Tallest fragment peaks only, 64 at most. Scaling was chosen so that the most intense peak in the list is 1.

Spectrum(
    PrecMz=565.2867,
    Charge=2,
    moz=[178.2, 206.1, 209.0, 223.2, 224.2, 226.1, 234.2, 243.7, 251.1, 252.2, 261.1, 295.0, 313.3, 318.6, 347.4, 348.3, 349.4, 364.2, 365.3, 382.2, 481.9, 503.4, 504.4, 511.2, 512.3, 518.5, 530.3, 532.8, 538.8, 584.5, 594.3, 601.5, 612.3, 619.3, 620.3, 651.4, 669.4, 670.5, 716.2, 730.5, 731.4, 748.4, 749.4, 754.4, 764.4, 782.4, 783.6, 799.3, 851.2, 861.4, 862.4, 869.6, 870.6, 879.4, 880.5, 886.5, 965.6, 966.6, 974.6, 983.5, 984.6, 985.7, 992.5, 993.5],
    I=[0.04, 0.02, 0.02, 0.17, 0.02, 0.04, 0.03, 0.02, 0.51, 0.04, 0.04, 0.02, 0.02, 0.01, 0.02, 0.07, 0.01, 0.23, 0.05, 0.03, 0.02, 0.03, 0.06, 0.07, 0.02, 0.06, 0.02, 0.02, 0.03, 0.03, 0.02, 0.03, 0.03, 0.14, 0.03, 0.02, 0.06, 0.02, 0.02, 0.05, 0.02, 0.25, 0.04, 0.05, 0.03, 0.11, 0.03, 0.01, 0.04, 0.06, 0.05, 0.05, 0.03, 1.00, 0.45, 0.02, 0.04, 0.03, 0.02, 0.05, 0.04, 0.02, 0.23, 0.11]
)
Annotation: 261.1 (y2 +NK) | 348.3 (y3 +S) | 619.3 (y6 +TGL) | 748.4 (y7 +E) | 879.4 (y8 +M) | 992.5 (y9 +L) | 251.1 (b2 +HL) | 382.2 (b3 +M) | 511.2 (b4 +E) | 612.3 (b5 +T) | 669.4 (b6 +G) | 782.4 (b7 +L) | 983.5 (b9 +SN) | 861.4 (y8-H2O) | 364.2 (b3-H2O) | 594.3 (b5-H2O) | 764.4 (b7-H2O) | 223.2 (a2) | 754.4 (a7) | 365.3 (b3-H2O 13C) | 512.3 (b4 13C) | 620.3 (y6 13C) | 670.5 (b6 13C) | 749.4 (y7 13C) | 880.5 (y8 13C) | 984.6 (b9 13C) | 993.5 (y9 13C)
Best match: HLMETGLSNK
Match confidence: 99%
Elemental formula: C47H80N14O16S | Calculated mass: 1128.5597 Da | Precursor mass error: -0.8 ppm | Intensity explained: 79% | Bonds covered: 9 of 9 | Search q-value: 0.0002 | Residues whose order the peaks leave open: none

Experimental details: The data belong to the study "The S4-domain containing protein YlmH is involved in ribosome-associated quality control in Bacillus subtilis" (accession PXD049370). The sample was prepared from Bacillus subtilis subsp. subtilis str. 168. Protease for the digest: trypsin. Measurements were performed with Q Exactive Plus as the instrument. Fragment masses are of low resolution, good to about 0.5 m/z.